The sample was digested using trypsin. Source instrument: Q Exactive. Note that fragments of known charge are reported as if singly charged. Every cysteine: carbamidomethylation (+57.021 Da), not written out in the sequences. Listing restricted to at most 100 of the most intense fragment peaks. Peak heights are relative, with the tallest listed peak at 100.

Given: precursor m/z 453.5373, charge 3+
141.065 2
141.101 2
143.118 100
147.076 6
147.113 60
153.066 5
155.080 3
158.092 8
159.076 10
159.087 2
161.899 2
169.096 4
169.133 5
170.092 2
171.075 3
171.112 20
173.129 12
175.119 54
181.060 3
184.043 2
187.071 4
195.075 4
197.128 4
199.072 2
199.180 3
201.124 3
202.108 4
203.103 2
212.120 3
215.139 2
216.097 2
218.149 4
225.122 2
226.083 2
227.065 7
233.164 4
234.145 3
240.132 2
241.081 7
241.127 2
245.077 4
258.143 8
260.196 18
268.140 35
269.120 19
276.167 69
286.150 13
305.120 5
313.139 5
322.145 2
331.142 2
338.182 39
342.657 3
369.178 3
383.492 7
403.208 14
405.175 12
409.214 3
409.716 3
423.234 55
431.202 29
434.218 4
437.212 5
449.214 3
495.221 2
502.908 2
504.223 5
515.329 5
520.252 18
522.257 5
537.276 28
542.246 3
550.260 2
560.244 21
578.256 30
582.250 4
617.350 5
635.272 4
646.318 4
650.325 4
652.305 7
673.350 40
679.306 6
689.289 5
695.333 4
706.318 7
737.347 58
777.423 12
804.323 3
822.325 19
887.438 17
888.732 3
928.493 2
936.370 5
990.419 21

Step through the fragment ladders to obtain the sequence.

The neutral mass of the precursor (m/z 453.5373, 3+) is 1357.590 Da.

We read the y series from the C-terminus, starting from water plus a proton (19.018):
y1 175.119: +156.101 = R
y2 276.167: +101.048 = T
y3 423.234: +147.067 = F
y4 537.276: +114.042 = N
y5 652.305: +115.029 = D
The whole peptide (MH+) lies 706.29 above the last y ion, matching an unresolved gap

Series: b; read from: N-terminus; start: a proton (1.007):
b2 286.150: +285.143 = a gap (could be E + R, or V + W, in either order)
b3 449.214: +163.064 = Y
b4 578.256: +129.042 = E
b6 822.325: +244.069 = a gap (could be D + E, or M(+15.99) + P, in either order)
b7 936.370: +114.045 = N
Interval from the last b ion to the full peptide (MH+ less H2O): 404.22 = an unresolved gap

Given the precursor mass, the b ion at 578.256 and the y ion at 652.305 break bonds that are 129.04 apart: E

Partial sequence: <gap 285.143>YEEDNFTR.

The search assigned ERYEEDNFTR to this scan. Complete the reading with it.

285.143 Da is ER, whose residues add up to 285.144.
Total: 1357.590 Da calculated, 1357.590 Da from the precursor.

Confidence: 0.99
Annotation: 158.092 -> y1-17, 175.119 -> y1, 212.120 -> y3^2, 268.140 -> b2-18, 276.167 -> y2, 286.150 -> b2, 423.234 -> y3, 431.202 -> b3-18, 449.214 -> b3, 520.252 -> y4-17, 537.276 -> y4, 550.260 -> a4, 560.244 -> b4-18, 578.256 -> b4, 635.272 -> y5-17, 652.305 -> y5, 689.289 -> b5-18, 804.323 -> b6-18, 822.325 -> b6, 936.370 -> b7